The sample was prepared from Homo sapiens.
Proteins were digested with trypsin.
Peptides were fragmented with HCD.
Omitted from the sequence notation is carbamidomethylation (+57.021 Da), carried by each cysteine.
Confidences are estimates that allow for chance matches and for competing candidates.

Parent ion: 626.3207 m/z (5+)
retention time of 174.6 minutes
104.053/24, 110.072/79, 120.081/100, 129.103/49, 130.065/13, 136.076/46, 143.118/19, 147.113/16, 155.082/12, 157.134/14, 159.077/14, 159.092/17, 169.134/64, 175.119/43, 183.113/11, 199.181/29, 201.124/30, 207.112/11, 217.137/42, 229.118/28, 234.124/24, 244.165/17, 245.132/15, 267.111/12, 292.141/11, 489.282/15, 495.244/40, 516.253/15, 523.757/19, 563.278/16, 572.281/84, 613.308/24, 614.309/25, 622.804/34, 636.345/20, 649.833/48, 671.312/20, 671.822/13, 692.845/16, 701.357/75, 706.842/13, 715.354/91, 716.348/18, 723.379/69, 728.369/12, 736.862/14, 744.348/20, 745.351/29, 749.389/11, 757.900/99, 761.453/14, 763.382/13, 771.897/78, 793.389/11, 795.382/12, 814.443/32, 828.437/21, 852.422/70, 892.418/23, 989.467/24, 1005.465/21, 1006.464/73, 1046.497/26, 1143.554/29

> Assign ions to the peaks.
175.119 = y1+ | 489.282 = y4+ | 636.345 = y5+ | 723.379 = y6+ | 852.422 = y7+ | 495.244 = y8++ | 1046.497 = y9+ | 523.757 = y9++ | 1143.554 = y10+ | 572.281 = y10++ | 622.804 = y11++ | 736.862 = y13++ | 516.253 = b8++ | 649.833 = b11++ | 715.354 = b12++ | 771.897 = b13++ | 828.437 = b14++ | 563.278 = y10-H2O++ | 671.312 = y12-H2O++ | 706.842 = b12-NH3++ | 763.382 = b13-NH3++ | 234.124 = a2+ | 155.082 = PG internal | 201.124 = ID-CO internal | 217.137 = ML-CO internal | 229.118 = ID internal | 245.132 = ML internal | 267.111 = HE internal | 292.141 = PGH internal | 104.053 = imm. M | 110.072 = imm. H | 120.081 = imm. F

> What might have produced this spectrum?
NFDRENVRIPGMLIIDTPGHESFSNLR - confident

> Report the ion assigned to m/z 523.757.
The signal at m/z 523.757 corresponds to y9++, namely the last 9 residues (GHESFSNLR), charge 2+.